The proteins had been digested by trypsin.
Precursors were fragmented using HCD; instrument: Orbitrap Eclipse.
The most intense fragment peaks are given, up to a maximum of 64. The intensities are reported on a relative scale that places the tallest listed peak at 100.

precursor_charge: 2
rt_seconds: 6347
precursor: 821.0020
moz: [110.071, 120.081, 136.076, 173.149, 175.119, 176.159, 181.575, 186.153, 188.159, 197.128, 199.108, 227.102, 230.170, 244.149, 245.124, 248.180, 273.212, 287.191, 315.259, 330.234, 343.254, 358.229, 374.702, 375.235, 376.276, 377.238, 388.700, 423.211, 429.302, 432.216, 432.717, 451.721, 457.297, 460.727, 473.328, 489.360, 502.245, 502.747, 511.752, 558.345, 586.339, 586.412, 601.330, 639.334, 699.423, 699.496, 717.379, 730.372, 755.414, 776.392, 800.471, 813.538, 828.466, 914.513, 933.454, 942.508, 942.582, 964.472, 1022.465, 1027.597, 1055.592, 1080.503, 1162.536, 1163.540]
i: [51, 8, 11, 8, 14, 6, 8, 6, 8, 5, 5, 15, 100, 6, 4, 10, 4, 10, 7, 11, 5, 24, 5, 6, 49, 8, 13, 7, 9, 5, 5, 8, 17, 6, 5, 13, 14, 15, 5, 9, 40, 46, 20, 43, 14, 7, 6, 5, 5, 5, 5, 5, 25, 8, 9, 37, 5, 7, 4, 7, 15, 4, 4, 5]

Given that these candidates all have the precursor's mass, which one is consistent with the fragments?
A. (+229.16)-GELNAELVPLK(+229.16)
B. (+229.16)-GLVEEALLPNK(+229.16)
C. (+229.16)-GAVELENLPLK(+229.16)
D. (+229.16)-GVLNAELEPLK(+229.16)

C, that is, (+229.16)-GAVELENLPLK(+229.16).

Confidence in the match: confident, 99%
Ions assigned: whole tag 230.170 | b1 287.191 | a2 330.234 | b2 358.229 | y1 376.276 | a3 429.302 | b3 457.297 | y2 489.360 | a4 558.345 | b4 586.339 | y3 586.412 | b5 699.423 | y4 699.496 | a6 800.471 | y5 813.538 | b6 828.466 | a7 914.513 | b7 942.508 | y6 942.582 | a8 1027.597 | b8 1055.592